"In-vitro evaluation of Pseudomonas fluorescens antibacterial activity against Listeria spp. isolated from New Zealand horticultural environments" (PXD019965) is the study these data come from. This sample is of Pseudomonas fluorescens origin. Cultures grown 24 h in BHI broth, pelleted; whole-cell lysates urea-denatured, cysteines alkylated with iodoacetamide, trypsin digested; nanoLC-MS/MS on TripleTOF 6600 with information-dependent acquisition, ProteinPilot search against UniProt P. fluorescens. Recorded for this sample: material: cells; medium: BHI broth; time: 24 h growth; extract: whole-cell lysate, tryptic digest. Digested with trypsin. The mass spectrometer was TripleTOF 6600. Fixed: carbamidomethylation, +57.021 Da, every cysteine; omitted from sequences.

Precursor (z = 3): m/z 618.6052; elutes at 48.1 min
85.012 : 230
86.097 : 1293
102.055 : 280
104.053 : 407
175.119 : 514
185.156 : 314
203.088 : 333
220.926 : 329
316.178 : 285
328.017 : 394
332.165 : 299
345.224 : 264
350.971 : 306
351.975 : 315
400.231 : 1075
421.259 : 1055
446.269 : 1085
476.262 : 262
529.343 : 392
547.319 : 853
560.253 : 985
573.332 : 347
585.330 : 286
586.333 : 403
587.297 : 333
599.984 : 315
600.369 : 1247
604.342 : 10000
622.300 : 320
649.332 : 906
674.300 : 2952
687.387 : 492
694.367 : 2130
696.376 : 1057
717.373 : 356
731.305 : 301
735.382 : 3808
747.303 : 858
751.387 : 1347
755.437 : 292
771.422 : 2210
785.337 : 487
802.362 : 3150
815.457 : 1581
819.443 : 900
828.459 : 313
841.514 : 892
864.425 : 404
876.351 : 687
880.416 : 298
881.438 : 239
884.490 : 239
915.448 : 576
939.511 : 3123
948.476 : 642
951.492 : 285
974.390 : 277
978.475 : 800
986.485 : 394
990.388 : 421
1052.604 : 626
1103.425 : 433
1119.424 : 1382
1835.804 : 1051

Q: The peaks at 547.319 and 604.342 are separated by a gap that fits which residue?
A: Measured gap 57.023 versus residue mass 57.021: a match to glycine (G).

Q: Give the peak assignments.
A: 175.119 y1 +R, 345.224 y3 +AV, 446.269 y4 +T, 547.319 y5 +T, 604.342 y6 +G, 735.382 y7 +M, 864.425 y8 +E, 978.475 y9 +N, 332.165 b3 +M(ox)AL, 747.303 b7, 876.351 b8 +E, 990.388 b9 +N, 1119.424 b10 +E, 586.333 y6-18, 717.373 y7-18, 86.097 immonium L/I, 102.055 immonium E, 104.053 immonium M

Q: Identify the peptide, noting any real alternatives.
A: M(ox)ALEGNDENEMGTTAVR
Reliability: 99%
Probably mixed in: IVEKSDVPALQNCPQR (3+), giving 400.231 y3, 674.300 y5, 771.422 b7, 802.362 y6, 915.448 y7, 939.511 b9, 986.485 y8, 1052.604 b10